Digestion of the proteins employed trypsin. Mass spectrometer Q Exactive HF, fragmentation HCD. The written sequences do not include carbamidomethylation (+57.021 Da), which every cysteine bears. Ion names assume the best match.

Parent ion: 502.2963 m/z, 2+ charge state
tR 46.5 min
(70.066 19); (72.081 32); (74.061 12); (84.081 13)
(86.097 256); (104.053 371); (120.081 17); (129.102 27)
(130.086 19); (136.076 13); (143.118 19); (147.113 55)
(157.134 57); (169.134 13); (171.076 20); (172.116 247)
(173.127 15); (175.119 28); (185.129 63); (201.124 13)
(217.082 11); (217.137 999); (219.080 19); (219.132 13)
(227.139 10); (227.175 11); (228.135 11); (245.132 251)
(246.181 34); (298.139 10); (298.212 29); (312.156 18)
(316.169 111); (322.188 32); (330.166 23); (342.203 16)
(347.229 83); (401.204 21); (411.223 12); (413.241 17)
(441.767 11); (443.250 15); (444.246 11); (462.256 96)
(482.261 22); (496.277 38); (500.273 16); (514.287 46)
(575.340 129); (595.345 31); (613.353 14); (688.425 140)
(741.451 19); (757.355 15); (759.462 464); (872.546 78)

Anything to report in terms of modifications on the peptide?
No, nothing to report.

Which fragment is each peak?
147.11: y1
246.18: y2
347.23: y3
462.26: y4
575.34: y5
688.43: y6
759.46: y7
872.55: y8
245.13: b2
316.17: b3
129.10: y1-H2O
130.09: y1-NH3
444.25: y4-H2O
741.45: y7-H2O
217.14: a2
157.13: LA-CO internal
173.13: TV-CO internal
185.13: LA internal
201.12: TV internal
217.08: DT internal
227.18: LI internal
298.21: LAL internal
312.16: IDT-H2O internal
330.17: IDT internal
342.20: LID internal
413.24: ALID internal
443.25: LIDT internal
72.08: imm V
74.06: imm T
84.08: imm K-NH3
86.10: imm L/I
104.05: imm M

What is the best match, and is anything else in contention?
MLALIDTVK
Posterior probability: 99%
Other candidates: none in contention

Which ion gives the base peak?
The signal at m/z 217.137 is annotated a2: the first 2 residues (ML), charge 1+, minus CO.

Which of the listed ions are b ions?
b2 and b3.

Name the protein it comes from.
Slr0651 protein (slr0651, P74560), residues 1 to 9.